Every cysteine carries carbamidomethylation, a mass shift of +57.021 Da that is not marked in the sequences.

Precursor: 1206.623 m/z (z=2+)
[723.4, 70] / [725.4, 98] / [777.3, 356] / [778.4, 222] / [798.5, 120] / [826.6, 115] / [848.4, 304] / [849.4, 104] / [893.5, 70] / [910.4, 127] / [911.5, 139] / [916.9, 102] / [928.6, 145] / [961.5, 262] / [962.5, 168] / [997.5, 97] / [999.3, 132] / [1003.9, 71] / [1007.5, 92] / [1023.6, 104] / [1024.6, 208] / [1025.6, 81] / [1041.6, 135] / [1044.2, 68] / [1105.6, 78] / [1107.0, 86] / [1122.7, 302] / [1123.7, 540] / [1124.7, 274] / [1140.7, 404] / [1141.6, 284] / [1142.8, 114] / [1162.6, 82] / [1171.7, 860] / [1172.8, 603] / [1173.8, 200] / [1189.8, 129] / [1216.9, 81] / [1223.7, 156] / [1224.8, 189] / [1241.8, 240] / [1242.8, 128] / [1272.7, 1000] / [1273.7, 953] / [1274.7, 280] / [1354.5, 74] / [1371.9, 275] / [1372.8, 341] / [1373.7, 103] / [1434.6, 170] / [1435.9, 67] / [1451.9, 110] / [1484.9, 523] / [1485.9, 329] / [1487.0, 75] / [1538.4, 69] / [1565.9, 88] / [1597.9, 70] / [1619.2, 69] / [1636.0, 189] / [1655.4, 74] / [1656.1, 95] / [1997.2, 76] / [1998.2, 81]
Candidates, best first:
1) VTNTPTSGGILVTPILAGWDEDR: 90%
Chemical formula: C106H170N28O36
Theoretical neutral mass: 2411.2333 Da
Intensity explained: 69%
Backbone bonds with an ion: 9 of 22
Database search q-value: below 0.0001
Protein: 20S proteasome beta-type subunit (H641_01463, U1FEU6)
Residues whose order the peaks leave open: V1-T4, P5-G9, P14-I15, G18-R23
Peak identities:
777.3,y6
778.4,y6 isotope
798.5,b9-NH3
848.4,y7
849.4,y7 isotope
910.4,b10-H2O
911.5,b10-NH3
928.6,b10
961.5,y8
962.5,y8 isotope
999.3,y19 2+
1023.6,b11-H2O
1024.6,b11-NH3
1025.6,b11-NH3 isotope
1041.6,b11
1122.7,b12-H2O
1140.7,b12
1141.6,b12 isotope
1171.7,y10
1172.8,y10 isotope
1223.7,b13-H2O
1241.8,b13
1242.8,b13 isotope
1272.7,y11
1273.7,y11 isotope
1371.9,y12
1451.9,b15
1484.9,y13
1485.9,y13 isotope
1597.9,y14
1636.0,b17
1997.2,y19
1998.2,y19 isotope

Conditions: The sample comes from Cutibacterium granulosum DSM 20700. Proteolysis: trypsin. Spectra from Orbitrap Fusion Lumos, fragmentation method CID. Fragment m/z values are accurate only to about 0.5.